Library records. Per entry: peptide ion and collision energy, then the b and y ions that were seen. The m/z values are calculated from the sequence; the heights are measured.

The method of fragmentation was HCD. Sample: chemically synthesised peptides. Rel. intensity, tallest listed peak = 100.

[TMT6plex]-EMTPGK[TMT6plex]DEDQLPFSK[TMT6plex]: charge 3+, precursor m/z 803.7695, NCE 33
354.218 2 y4++
359.213 14 b1+
376.276 19 y1+
463.308 19 y2+
490.253 14 b2+
551.820 3 b6++
591.301 23 b3+
609.334 27 b7++
610.376 7 y3+
673.855 10 b8++
707.429 100 y4+
731.368 81 b9++
795.398 66 b10++
820.513 13 y5+
851.940 42 b11++
910.004 24 y12++
948.572 17 y6+
960.528 7 y13++
1017.516 3 b14++
1026.048 6 y14++
1063.599 6 y7+
1192.641 8 y8+

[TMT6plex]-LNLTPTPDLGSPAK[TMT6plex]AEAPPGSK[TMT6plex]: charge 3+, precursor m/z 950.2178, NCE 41
309.195 3 y4++
343.254 22 b1+
357.721 2 y5++
376.276 12 y1+
457.297 55 b2+
463.308 6 y2+
520.329 11 y3+
570.381 36 b3+
617.382 40 y4+
671.429 49 b4+
671.908 3 y9++
714.435 100 y5+
755.953 12 y11++
785.472 19 y6+
799.469 3 y12++
827.980 2 y13++
869.529 12 b6+
884.522 6 y14++
914.514 5 y7+
932.551 4 b14++
968.069 2 b15++
985.552 9 y8+
990.562 6 y16++
1032.591 5 b16++
1081.609 10 b8+
1089.612 3 y18++
1193.673 4 b20++
1194.693 3 b9+
1251.715 3 b10+
1338.747 3 b11+
1413.847 2 y10+
1510.899 3 y11+

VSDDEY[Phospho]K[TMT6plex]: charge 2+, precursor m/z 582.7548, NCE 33
187.108 25 b2+
302.135 8 b3+
376.276 66 y1+
417.162 7 b4+
432.191 42 y4++
489.705 16 y5++
533.221 37 y6++
619.305 100 y2+
748.348 31 y3+
863.375 34 y4+
978.402 40 y5+
1065.434 23 y6+

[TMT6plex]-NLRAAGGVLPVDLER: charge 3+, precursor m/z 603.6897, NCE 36
175.119 51 y1+
304.162 3 y2+
307.203 13 b3++
342.721 2 b4++
344.213 4 b1+
364.701 21 y6++
378.240 2 b5++
406.751 2 b6++
417.246 64 y3+
421.243 4 y7++
435.261 10 b7++
457.297 4 b2+
484.796 34 b8++
532.273 13 y4+
541.338 63 b9++
589.864 10 b10++
631.341 10 y5+
639.398 11 b11++
676.886 1 y13++
696.912 100 b12++
728.394 70 y6+
733.428 3 y14++
753.454 8 b13++
817.975 13 b14++
841.478 14 y7+
869.515 4 b7+
968.584 15 b8+
997.568 3 y9+
1081.668 17 b9+
1125.626 4 y11+
1196.663 6 y12+
1392.816 2 b12+